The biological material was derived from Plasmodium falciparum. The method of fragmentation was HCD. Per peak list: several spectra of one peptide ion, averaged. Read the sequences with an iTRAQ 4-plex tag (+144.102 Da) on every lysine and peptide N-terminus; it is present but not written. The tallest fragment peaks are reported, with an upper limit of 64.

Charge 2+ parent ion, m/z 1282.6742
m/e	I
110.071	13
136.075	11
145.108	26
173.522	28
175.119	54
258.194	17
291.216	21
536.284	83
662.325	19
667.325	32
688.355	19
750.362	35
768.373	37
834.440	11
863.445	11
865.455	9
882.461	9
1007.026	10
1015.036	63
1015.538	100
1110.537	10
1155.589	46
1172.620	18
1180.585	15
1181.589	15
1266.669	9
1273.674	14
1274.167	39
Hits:
#1 IYDMTINNALVPEIQPYNRR 90%
PTMs: only the fixed ones
Calculated mass: 2563.3339 Da
Backbone bonds with an ion: 7 of 19
From protein: High molecular weight rhoptry protein 2 (RhopH2, C0H571)
Taxon: Plasmodium falciparum
Marked peaks: 136.075 (immonium Y), 145.108 (whole tag), 175.119 (y1), 258.194 (b1), 536.284 (b3), 667.325 (b4), 688.355 (y5-NH3), 750.362 (b5-H2O), 768.373 (b5), 863.445 (b6-H2O), 1015.036 (y17^2), 1015.538 (y17^2 iso1), 1155.589 (y9-NH3), 1172.620 (y9), 1180.585 (b9), 1181.589 (b9 iso1), 1273.674 (parent-H2O^2), 1274.167 (parent-NH3^2)